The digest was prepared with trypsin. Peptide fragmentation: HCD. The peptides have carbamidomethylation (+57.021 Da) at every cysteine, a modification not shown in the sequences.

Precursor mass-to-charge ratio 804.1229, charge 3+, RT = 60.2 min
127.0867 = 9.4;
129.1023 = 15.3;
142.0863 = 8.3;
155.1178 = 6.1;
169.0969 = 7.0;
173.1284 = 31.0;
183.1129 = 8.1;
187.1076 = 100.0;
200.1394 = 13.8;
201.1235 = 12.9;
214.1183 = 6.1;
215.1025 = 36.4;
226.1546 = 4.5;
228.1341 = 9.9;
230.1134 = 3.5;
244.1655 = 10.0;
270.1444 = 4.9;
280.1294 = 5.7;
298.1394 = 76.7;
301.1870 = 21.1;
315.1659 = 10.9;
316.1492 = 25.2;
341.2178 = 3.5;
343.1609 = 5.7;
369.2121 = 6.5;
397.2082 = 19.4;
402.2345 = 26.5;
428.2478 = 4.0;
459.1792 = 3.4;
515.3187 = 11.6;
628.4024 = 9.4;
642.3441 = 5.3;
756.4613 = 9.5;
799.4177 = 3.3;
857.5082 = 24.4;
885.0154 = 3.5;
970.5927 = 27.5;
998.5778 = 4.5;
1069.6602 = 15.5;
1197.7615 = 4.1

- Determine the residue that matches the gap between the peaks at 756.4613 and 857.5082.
  The step is 101.0469; threonine (T) has residue mass 101.0477 and matches it.

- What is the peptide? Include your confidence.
  1. N(deam)VTVNILNDQTKVLTQLITGPK [99%]

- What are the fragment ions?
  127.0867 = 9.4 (none);
129.1023 = 15.3 (y1-H2O);
142.0863 = 8.3 (none);
155.1178 = 6.1 (none);
169.0969 = 7.0 (none);
173.1284 = 31.0 (VT-CO internal);
183.1129 = 8.1 (VT-H2O internal);
187.1076 = 100.0 (a2);
200.1394 = 13.8 (NI-CO internal);
201.1235 = 12.9 (VT internal);
214.1183 = 6.1 (VN internal);
215.1025 = 36.4 (b2);
226.1546 = 4.5 (y2-H2O);
228.1341 = 9.9 (NI internal);
230.1134 = 3.5 (QT internal);
244.1655 = 10.0 (y2);
270.1444 = 4.9 (none);
280.1294 = 5.7 (none);
298.1394 = 76.7 (b3-H2O);
301.1870 = 21.1 (y3);
315.1659 = 10.9 (TVN internal);
316.1492 = 25.2 (b3);
341.2178 = 3.5 (NIL internal);
343.1609 = 5.7 (LND internal);
369.2121 = 6.5 (ITGP internal);
397.2082 = 19.4 (b4-H2O);
402.2345 = 26.5 (y4);
428.2478 = 4.0 (TVNI internal);
459.1792 = 3.4 (none);
515.3187 = 11.6 (y5);
628.4024 = 9.4 (y6);
642.3441 = 5.3 (b6);
756.4613 = 9.5 (y7);
799.4177 = 3.3 (none);
857.5082 = 24.4 (y8);
885.0154 = 3.5 (y16(2+));
970.5927 = 27.5 (y9);
998.5778 = 4.5 (y18(2+));
1069.6602 = 15.5 (y10);
1197.7615 = 4.1 (y11)

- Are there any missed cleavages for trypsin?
  Number missed: 1, directly after K12.